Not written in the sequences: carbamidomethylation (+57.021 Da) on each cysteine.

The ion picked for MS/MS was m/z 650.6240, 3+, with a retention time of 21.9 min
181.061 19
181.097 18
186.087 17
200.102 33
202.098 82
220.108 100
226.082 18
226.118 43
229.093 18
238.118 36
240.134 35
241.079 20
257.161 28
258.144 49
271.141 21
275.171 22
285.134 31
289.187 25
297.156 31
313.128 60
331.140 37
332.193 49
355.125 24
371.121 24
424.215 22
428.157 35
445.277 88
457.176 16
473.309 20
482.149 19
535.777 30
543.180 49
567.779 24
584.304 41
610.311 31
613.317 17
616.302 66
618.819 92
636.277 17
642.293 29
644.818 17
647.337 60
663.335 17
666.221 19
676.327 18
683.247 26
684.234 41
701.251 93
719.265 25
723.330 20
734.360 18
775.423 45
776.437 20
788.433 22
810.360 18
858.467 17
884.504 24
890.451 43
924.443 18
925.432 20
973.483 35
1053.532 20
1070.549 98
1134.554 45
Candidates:
* W[Oxidation]QDDTGPPM[Oxidation]DKSDLGQK (confidence 0.70)
* something unlisted (confidence 0.30)
Observed mass: 1948.850 Da
Fragment ions:
181.061 19 ?
181.097 18 ?
186.087 17 ?
200.102 33 ?
202.098 82 ?
220.108 100 ?
226.082 18 ?
226.118 43 ?
229.093 18 ?
238.118 36 ?
240.134 35 ?
241.079 20 ?
257.161 28 y(2)-H2O
258.144 49 y(2)-NH3
271.141 21 ?
275.171 22 y(2)
285.134 31 ?
289.187 25 ?
297.156 31 ?
313.128 60 b(2)-H2O
331.140 37 b(2)
332.193 49 y(3)
355.125 24 ?
371.121 24 ?
424.215 22 ?
428.157 35 b(3)-H2O
445.277 88 y(4)
457.176 16 PPM[Oxidation]D internal
473.309 20 ?
482.149 19 ?
535.777 30 y(10)-CH4SO++
543.180 49 b(4)-H2O
567.779 24 y(10)++
584.304 41 y(11)-CH4SO++
610.311 31 ?
613.317 17 ?
616.302 66 y(11)++
618.819 92 ?
636.277 17 ?
642.293 29 ?
644.818 17 y(12)++
647.337 60 y(6)
663.335 17 ?
666.221 19 ?
676.327 18 ?
683.247 26 ?
684.234 41 ?
701.251 93 b(6)-H2O
719.265 25 b(6)
723.330 20 ?
734.360 18 ?
775.423 45 y(7)
776.437 20 ?
788.433 22 ?
810.360 18 y(15)++
858.467 17 ?
884.504 24 ?
890.451 43 y(8)
924.443 18 ?
925.432 20 ?
973.483 35 ?
1053.532 20 ?
1070.549 98 y(10)-CH4SO
1134.554 45 y(10)

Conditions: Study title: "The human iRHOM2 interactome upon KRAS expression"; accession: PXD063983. Material from Homo sapiens was analysed. Anti-HA immunoprecipitation from DDM RIPA lysates; on-bead urea denaturation, TCEP/chloroacetamide, LysC/trypsin digest, HLB desalting; nanoLC C18 50 cm, 60 min gradient, Q Exactive DDA top10 HCD. Sample details: material: cells (anti-HA immunoprecipitate); genotype: HA-iRhom2 wild type; treatment: GFP control; medium: DMEM high glucose with 10% FBS; extract: anti-HA pull-down, on-bead tryptic digest. Digestion: trypsin. Setup: Q Exactive, HCD.